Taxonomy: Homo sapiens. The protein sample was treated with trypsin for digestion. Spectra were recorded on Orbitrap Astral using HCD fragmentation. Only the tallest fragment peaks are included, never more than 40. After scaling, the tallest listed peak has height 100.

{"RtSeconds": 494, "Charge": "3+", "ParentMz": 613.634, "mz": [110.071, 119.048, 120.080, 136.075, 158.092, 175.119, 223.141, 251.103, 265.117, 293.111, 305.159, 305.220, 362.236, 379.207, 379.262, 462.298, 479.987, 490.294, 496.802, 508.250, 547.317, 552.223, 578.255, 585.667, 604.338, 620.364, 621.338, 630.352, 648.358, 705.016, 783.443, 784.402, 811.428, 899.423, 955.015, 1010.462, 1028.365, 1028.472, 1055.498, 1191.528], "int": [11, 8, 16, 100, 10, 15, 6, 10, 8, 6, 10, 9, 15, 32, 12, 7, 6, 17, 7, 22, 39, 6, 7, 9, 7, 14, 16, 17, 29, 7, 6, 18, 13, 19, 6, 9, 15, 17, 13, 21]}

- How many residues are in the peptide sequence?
  Length: 13 residues.

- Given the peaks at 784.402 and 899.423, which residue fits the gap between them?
  A gap of 115.021 fits aspartate (D), residue mass 115.027.

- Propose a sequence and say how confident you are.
  [TMTpro]-GQGTYEDYLEGFR - high

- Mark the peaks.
  136.08	immonium Y
547.32	b3
379.21	y3
648.36	b4
508.25	y4
1191.53	y9
899.42	y7
784.40	y6
630.35	b4-H2O
490.29	b2
1028.47	y8
120.08	immonium F
621.34	y5
362.24	b1
175.12	y1
811.43	b5
1055.50	b7
158.09	y1-NH3
305.16	y2-NH3
1010.46	y8-H2O
265.12	internal-TY
462.30	a2
293.11	internal-YE

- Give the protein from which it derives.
  Myosin light chain 6B (MYL6B, P14649), residues 139 to 151.